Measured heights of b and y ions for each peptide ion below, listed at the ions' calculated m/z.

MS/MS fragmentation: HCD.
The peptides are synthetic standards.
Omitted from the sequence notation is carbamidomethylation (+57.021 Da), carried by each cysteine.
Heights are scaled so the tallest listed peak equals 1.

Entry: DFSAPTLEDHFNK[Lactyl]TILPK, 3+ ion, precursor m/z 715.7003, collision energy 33
147.113 [0.181] "y(1)"
244.166 [1.000] "y(2)"
263.103 [0.385] "b(2)"
350.135 [0.167] "b(3)"
357.250 [0.217] "y(3)"
421.172 [0.009] "b(4)"
470.334 [0.034] "y(4)"
571.381 [0.039] "y(5)"
585.338 [0.024] "y(9)^2"
642.851 [0.034] "y(10)^2"
763.914 [0.129] "y(12)^2"
771.497 [0.027] "y(6)"
814.438 [0.107] "y(13)^2"
862.965 [0.487] "y(14)^2"
885.540 [0.055] "y(7)"
898.483 [0.069] "y(15)^2"
941.999 [0.161] "y(16)^2"
1032.609 [0.081] "y(8)"
1169.668 [0.081] "y(9)"
1284.695 [0.102] "y(10)"
1413.737 [0.065] "y(11)"
1627.869 [0.016] "y(13)"

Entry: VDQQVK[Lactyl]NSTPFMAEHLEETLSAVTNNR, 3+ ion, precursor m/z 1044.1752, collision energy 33
175.119 [0.537] "y(1)"
215.103 [0.192] "b(2)"
343.161 [0.358] "b(3)"
403.205 [0.099] "y(3)"
471.220 [0.642] "b(4)"
504.252 [0.316] "y(4)"
570.288 [0.212] "b(5)"
603.321 [0.211] "y(5)"
674.358 [0.235] "y(6)"
742.379 [0.246] "y(13)^2"
761.390 [0.480] "y(7)"
770.404 [0.112] "b(6)"
842.418 [0.123] "y(15)^2"
874.474 [0.221] "y(8)"
907.939 [0.070] "y(16)^2"
975.522 [0.352] "y(9)"
1029.999 [1.000] "y(18)^2"
1080.523 [0.239] "y(19)^2"
1104.564 [0.466] "y(10)"
1124.039 [0.409] "y(20)^2"
1181.061 [0.586] "y(21)^2"
1233.607 [0.771] "y(11)"
1281.119 [0.619] "y(22)^2"
1330.653 [0.213] "y(23)^2"
1346.691 [0.597] "y(12)"
1483.750 [0.582] "y(13)"
1612.792 [0.207] "y(14)"
1683.830 [0.278] "y(15)"

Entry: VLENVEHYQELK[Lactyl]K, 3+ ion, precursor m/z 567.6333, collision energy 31
147.113 [0.353] "y(1)"
213.160 [0.556] "b(2)"
295.181 [0.004] "y(4)^2"
342.202 [0.007] "b(3)"
347.229 [0.363] "y(2)"
359.211 [0.009] "y(5)^2"
440.742 [0.028] "y(6)^2"
456.245 [0.054] "b(4)"
460.313 [0.077] "y(3)"
509.272 [0.289] "y(7)^2"
573.793 [0.095] "y(8)^2"
589.356 [0.117] "y(4)"
623.327 [0.097] "y(9)^2"
680.349 [0.355] "y(10)^2"
717.414 [0.164] "y(5)"
744.870 [1.000] "y(11)^2"
801.412 [0.454] "y(12)^2"
880.477 [0.109] "y(6)"
1017.536 [0.095] "y(7)"
1146.579 [0.091] "y(8)"
1245.647 [0.051] "y(9)"
1359.690 [0.016] "y(10)"